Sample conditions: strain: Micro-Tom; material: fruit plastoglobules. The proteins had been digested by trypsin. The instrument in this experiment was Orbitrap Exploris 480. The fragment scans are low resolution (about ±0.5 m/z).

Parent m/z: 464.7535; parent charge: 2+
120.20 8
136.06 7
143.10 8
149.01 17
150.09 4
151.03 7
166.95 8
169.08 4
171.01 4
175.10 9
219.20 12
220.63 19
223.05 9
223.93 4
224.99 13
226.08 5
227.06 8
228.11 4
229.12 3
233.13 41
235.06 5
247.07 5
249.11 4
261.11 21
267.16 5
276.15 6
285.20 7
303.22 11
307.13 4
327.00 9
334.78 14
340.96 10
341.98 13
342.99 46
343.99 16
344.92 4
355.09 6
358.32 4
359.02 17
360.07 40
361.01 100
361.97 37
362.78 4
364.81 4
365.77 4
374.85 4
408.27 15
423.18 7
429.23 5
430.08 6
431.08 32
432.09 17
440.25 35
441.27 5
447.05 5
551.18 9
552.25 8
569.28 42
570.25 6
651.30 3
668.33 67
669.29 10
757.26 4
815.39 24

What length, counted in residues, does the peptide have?
It contains 8 residues.

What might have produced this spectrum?
LFVEHGAR 99%

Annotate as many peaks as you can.
y1+ = 175.10, y3+ = 303.22, y4+ = 440.25, y4++ = 220.63, y5+ = 569.28, y6+ = 668.33, y6++ = 334.78, y7+ = 815.39, y7++ = 408.27, b2+ = 261.11, b3+ = 360.07, y4-NH3+ = 423.18, y5-H2O+ = 551.18, y6-NH3+ = 651.30, a2+ = 233.13, imm. F = 120.20, y4+ isotope = 441.27, y5+ isotope = 570.25, y6+ isotope = 669.29

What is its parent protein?
Short-chain dehydrogenase reductase 3b-like (LOC101259369, A0A3Q7EKH3), residues 28 to 35 (not unique: other genes encoding it, 2).

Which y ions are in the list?
y1, y3, y4, y5, y6 and y7.

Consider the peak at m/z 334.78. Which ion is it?
The peak at m/z 334.78 is assigned to y6++, which represents the last 6 residues (VEHGAR), charge 2+.